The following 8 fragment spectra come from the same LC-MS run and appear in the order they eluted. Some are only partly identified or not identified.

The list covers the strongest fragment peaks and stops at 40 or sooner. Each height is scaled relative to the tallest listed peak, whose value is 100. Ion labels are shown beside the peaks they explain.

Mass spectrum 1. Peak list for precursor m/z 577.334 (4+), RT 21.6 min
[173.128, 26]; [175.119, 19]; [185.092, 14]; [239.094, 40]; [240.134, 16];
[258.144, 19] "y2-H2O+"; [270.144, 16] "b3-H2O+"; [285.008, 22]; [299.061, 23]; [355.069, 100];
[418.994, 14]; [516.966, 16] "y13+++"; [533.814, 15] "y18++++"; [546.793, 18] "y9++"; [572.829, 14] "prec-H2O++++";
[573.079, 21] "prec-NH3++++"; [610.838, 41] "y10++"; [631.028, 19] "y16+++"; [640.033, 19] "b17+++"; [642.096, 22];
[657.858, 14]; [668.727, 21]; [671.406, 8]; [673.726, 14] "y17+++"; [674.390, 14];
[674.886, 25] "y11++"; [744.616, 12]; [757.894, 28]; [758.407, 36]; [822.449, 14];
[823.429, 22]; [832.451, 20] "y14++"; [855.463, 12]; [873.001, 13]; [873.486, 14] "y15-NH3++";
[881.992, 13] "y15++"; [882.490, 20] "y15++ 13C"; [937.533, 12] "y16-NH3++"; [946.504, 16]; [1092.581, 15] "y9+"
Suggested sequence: SSLKKVDSLKKAFSRQNIEK
Conf.: very likely, 90%
Next best: none close
Calculated mass: 2305.3118 Da
Protein: Caveolae-associated protein 2 (CAVIN2, O95810)
Taxon: Homo sapiens
Residues the ladder does not order: S8-L9, A12-N17, I18-K20

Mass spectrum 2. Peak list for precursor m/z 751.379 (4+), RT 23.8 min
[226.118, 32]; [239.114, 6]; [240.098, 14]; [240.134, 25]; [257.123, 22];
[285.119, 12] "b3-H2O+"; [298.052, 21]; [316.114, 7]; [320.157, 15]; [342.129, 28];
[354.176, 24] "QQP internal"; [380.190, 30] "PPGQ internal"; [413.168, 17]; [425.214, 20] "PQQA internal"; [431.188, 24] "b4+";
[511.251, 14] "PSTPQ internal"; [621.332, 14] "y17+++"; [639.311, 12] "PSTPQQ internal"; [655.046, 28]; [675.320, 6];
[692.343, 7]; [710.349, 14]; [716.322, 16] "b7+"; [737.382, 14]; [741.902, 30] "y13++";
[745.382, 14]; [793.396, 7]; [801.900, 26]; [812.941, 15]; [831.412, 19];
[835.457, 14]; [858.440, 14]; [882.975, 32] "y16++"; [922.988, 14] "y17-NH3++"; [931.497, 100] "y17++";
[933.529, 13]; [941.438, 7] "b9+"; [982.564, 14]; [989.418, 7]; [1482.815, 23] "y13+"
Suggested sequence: SSQQPSTPQQAPPGQPQQGTFVAHKEIK with an M+1 precursor
Conf.: long shot, 30%
Next best: SSQQPSTPQQ(+0.98)APPGQPQQGTFVAHKEIK (long shot, 25%); SSQQPSTPQ(+0.98)QAPPGQPQQGTFVAHKEIK (long shot, 5%)

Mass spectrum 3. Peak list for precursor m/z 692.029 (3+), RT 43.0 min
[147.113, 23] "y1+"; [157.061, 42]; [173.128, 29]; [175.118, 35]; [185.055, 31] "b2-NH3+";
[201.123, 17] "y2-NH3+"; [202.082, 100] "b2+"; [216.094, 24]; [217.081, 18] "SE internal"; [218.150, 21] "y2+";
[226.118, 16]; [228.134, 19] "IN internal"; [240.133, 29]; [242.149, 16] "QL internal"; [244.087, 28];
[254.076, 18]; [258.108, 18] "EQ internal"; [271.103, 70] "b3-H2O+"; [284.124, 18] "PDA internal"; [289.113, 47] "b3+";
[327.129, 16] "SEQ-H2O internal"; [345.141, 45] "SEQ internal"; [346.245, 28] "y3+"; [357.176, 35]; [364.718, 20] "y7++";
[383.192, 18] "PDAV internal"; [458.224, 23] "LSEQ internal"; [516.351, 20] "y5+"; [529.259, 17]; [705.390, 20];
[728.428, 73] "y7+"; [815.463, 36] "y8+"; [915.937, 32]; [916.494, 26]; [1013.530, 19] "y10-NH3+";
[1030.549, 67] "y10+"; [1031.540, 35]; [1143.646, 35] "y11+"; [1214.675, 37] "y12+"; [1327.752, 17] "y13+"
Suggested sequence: SNSLSEQLAINTSPDAVKAK with an M+1 precursor
Conf.: very likely, 85%
Next best: none close
Calculated mass: 2072.0750 Da
Protein: FK506-binding protein 15 (FKBP15, Q5T1M5)
Taxon: Homo sapiens
Residues the ladder does not order: S1-N2, L4-Q7, N11-T12, P14-D15, A16-V17

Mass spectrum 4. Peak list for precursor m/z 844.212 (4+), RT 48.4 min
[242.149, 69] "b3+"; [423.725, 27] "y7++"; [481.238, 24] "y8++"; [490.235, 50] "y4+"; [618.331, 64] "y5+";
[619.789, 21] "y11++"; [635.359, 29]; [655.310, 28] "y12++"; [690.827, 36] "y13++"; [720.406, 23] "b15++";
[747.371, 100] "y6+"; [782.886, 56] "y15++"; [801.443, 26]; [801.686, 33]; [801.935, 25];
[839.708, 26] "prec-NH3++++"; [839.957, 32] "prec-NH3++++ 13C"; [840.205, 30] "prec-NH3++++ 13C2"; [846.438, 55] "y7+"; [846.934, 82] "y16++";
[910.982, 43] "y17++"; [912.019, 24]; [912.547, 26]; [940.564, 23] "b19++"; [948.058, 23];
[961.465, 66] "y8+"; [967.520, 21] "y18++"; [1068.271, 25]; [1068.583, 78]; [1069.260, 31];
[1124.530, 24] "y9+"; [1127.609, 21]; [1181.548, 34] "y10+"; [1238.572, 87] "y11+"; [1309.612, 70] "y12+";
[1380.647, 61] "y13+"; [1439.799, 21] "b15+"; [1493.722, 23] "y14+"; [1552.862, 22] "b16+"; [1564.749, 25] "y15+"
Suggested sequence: AVAASKERNGLSLAALKKALAAGGYDVEKNNSR with an M+1 precursor
Conf.: very likely, 90%
Next best: none close
Calculated mass: 3371.8273 Da
Protein: Histone H1.5 (H1-5, P16401)
Taxon: Homo sapiens
Residues the ladder does not order: A1-A3, A4-A15, N30-R33

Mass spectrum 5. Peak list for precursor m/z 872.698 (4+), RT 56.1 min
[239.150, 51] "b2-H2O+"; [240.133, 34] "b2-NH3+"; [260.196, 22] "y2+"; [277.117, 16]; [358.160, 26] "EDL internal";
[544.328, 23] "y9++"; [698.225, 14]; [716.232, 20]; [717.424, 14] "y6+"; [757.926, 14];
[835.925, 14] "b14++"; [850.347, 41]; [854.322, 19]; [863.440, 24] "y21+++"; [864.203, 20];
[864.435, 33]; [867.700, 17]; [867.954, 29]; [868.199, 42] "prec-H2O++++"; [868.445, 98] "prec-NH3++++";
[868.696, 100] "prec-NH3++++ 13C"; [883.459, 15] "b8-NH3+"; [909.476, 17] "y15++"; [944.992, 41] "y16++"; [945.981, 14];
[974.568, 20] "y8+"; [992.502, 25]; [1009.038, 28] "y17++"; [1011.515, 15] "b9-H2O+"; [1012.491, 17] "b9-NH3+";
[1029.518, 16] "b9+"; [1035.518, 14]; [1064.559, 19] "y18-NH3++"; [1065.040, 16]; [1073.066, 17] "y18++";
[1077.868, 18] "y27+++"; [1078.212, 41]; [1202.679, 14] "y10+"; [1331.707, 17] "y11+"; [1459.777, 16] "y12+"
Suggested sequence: QKKESEAVEWQQKAQMVQEDLEKTRAELK
Conf.: near certain, 99%
Next best: none close
Calculated mass: 3486.7777 Da
Protein: Moesin (MSN, P26038)
Taxon: Homo sapiens
Residues the ladder does not order: Q1-K2, K3-V8, W10-Q11, Q15-V17, E22-K23, T24-E27, L28-K29

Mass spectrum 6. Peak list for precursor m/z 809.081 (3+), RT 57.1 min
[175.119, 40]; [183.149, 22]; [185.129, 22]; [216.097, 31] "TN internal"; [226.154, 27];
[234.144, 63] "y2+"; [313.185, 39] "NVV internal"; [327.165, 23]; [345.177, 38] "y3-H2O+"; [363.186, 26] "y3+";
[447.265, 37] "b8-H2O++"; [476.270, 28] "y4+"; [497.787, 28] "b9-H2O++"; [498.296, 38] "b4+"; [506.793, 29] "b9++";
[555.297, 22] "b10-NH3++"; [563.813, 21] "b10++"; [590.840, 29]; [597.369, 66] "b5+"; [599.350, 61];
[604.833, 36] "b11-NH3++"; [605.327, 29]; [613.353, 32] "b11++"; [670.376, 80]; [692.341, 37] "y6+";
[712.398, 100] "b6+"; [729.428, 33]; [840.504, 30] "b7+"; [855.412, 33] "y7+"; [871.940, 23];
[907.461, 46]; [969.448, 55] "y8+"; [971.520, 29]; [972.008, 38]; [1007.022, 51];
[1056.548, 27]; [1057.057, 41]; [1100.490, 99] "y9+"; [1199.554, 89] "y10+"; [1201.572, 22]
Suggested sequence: VRELVDKATNVVMNYSEIESK with an M+1 precursor
Conf.: very likely, 90%
Next best: none close
Calculated mass: 2423.2366 Da
Protein: Clathrin interactor 1 (CLINT1, Q14677)
Taxon: Homo sapiens
Residues the ladder does not order: V1-L4, A8-T9, S16-E17, S20-K21

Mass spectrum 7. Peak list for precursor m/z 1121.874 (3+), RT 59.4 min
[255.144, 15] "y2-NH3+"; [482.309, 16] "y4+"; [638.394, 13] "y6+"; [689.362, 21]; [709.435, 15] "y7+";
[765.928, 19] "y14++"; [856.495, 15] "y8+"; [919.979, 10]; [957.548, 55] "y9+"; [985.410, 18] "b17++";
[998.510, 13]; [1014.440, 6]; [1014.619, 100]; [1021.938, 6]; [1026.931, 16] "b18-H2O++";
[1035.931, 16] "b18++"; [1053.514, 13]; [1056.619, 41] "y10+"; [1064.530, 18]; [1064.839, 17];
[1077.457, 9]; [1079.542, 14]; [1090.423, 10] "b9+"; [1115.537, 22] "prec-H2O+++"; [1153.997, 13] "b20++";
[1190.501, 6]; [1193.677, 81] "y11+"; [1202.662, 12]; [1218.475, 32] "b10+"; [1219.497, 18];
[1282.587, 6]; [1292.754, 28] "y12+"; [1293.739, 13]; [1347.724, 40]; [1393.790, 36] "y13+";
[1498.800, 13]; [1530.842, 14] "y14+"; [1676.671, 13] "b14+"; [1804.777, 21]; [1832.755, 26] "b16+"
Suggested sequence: GDSTYRC(+57.02)SYQPTMEGVHTVHVTFAGVPIPR with an M+1 precursor
Conf.: very likely, 90%
Next best: none close
Calculated mass: 3361.5972 Da
Protein: Filamin-A (FLNA, P21333)
Taxon: Homo sapiens
Residues the ladder does not order: G1-Y9, P11-E14, G15-V16, G25-V26, P27-R30

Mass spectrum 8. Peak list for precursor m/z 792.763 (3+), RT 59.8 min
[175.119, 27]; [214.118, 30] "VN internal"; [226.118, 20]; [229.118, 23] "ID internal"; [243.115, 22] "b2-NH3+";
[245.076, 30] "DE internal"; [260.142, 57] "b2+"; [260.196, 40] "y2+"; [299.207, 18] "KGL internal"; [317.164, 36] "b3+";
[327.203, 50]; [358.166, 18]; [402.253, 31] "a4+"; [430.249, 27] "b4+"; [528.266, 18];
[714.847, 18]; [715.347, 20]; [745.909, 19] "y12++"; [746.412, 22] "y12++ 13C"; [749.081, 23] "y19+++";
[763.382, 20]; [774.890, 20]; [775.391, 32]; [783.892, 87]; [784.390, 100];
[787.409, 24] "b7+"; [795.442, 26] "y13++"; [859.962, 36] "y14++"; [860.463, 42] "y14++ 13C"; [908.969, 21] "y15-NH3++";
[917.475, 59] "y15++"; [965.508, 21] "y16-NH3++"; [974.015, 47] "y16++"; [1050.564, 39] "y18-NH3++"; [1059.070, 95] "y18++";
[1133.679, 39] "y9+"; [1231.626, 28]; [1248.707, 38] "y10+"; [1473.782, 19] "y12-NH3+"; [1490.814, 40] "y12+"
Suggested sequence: MKGLIDEVNQDFTNRINKLK
Conf.: near certain, 99%
Next best: none close
Calculated mass: 2375.2631 Da
Protein: Fibrinogen alpha chain (FGA, P02671)
Taxon: Homo sapiens
Residues the ladder does not order: N9-Q10, F12-K18, L19-K20

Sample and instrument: Taxonomy: Homo sapiens. Conditions of this sample: clinical group: rheumatoid arthritis; material: CD14+ monocytes; method: LC-MS/MS Q Exactive. The protease here was trypsin. The technique used to fragment the peptides was HCD.